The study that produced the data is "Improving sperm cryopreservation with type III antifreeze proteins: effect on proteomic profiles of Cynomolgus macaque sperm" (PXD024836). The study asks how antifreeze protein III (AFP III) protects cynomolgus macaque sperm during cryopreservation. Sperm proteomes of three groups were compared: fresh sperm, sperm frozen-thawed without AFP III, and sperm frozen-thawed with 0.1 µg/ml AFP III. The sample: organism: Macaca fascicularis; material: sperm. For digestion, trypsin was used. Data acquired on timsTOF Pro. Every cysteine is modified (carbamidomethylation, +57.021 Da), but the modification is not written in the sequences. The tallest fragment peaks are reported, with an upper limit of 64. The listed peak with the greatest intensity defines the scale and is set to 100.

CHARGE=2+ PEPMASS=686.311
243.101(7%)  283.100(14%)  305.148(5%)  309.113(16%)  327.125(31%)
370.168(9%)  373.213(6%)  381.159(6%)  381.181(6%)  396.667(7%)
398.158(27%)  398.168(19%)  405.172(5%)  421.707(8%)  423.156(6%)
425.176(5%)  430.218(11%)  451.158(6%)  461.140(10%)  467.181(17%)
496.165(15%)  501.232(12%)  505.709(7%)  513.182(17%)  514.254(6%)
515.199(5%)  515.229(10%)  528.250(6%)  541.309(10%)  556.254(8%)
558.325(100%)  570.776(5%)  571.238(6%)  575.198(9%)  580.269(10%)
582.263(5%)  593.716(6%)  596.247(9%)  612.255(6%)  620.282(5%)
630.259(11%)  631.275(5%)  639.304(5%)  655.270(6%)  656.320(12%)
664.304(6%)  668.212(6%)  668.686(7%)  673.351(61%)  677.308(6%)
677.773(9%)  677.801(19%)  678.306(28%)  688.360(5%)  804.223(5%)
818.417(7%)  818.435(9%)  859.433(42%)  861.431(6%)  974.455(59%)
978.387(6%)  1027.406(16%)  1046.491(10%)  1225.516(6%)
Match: (-18.01)-ETNADWDGRPTK
Estimated probability: 75%
Could also be: something else, 25%
Observed mass: 1370.607 Da
Ions assigned: 309.11 b3-H2O, 327.13 b3, 370.17 a4, 398.16 b4, 421.71 y7-NH3 2+, 430.22 y7 2+, 513.18 b5, 515.23 int(WDGR), 558.33 y5, 580.27 y10 2+, 656.32 y6-NH3, 673.35 y6, 677.31 prec-H2O 2+, 859.43 y7, 974.46 y8, 1027.41 b9